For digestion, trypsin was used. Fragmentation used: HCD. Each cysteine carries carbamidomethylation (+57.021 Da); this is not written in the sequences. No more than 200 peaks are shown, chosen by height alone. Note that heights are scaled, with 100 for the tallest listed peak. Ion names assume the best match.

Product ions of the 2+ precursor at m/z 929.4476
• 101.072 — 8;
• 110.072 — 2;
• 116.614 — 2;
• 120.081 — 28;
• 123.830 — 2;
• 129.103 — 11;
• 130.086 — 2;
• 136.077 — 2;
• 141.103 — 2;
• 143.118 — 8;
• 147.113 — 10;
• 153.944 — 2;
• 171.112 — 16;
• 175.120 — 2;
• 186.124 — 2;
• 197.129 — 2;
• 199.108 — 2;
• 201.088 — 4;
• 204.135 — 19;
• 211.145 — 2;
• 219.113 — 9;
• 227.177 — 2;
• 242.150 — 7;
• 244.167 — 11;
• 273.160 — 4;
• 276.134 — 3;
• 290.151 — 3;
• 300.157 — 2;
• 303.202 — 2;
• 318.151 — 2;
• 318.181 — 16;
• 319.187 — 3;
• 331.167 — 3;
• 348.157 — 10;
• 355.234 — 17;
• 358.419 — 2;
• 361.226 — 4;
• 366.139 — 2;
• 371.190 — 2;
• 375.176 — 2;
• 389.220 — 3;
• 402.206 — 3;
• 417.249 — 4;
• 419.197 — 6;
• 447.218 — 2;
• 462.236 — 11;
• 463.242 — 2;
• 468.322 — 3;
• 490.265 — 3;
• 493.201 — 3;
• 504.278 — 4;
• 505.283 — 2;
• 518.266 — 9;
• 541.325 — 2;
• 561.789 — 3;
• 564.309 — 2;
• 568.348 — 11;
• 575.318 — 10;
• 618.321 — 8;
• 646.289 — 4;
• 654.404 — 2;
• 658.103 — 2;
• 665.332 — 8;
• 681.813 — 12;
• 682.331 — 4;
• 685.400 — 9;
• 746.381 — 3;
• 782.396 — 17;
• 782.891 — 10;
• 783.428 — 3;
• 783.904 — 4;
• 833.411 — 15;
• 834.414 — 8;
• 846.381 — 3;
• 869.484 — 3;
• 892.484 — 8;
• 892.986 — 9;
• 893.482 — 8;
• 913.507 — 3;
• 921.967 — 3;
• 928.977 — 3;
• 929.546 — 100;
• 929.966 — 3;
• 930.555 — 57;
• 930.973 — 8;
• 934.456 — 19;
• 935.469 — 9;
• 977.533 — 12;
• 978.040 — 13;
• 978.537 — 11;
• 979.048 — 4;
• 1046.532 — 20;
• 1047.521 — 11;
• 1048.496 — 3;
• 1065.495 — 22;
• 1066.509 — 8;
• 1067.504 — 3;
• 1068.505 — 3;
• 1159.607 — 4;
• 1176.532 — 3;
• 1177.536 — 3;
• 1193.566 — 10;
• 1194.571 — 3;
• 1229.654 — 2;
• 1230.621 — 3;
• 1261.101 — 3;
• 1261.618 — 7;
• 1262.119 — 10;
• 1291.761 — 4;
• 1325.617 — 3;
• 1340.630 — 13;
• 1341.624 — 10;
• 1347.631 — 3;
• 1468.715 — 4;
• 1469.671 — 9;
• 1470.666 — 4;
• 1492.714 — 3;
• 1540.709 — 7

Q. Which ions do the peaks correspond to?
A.
- 101.072: immonium Q
- 120.081: immonium F
- 129.103: y1-H2O
- 130.086: y1-NH3
- 143.118: a2
- 147.113: y1
- 171.112: b2
- 186.124: y2-H2O
- 201.088: internal AE
- 204.135: y2
- 219.113: internal AF
- 276.134: internal FQ
- 290.151: internal AFA
- 303.202: y3
- 318.181: b3
- 319.187: b3 M+1
- 348.157: internal FAE
- 361.226: a4
- 389.220: b4
- 417.249: y4
- 490.265: a5
- 504.278: y5
- 505.283: y5 M+1
- 518.266: b5
- 618.321: y6
- 665.332: b6
- 746.381: y7
- 833.411: y8
- 834.414: y8 M+1
- 934.456: y9
- 1065.495: y10
- 1176.532: y11-NH3
- 1177.536: y11-NH3 M+1
- 1193.566: y11
- 1194.571: y11 M+1
- 1340.630: y12
- 1341.624: y12 M+1
- 1469.671: y13
- 1470.666: y13 M+1
- 1540.709: y14

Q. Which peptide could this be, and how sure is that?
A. VAFAEFQMTSQNSNVGK, confident

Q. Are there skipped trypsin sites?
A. Missed cleavages: none.

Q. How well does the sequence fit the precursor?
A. Computed m/z 929.4436, giving +4.3 ppm error.